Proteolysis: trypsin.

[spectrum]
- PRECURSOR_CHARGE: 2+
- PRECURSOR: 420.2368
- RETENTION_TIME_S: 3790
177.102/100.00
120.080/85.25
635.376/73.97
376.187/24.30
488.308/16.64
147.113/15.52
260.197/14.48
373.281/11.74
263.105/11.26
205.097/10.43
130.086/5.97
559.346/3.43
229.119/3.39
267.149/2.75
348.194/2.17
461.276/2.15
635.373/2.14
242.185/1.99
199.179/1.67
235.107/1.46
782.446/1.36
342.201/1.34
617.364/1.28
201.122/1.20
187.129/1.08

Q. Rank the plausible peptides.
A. GFFDLLK
Confidence: strong, 90%
Other contenders: GFFDILK, very weak, 5%
I/L variants: identical fragment masses.

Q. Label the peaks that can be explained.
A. y1 +K 147.113, y2 +L 260.197, y3 +L 373.281, y4 +D 488.308, y5 +F 635.376, y6 +F 782.446, b2 +GF 205.097, y1-NH3 130.086, y2-H2O 242.185, y5-H2O 617.364, a2 177.102, int(DL-CO) 201.122, int(DL) 229.119, int(FD-CO) 235.107, int(FD) 263.105, int(DLL) 342.201, int(FDL) 376.187, imm(F) 120.080

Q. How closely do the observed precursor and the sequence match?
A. The expected m/z is 420.2367, making the error +0.2 ppm.

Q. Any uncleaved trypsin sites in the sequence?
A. The peptide contains none.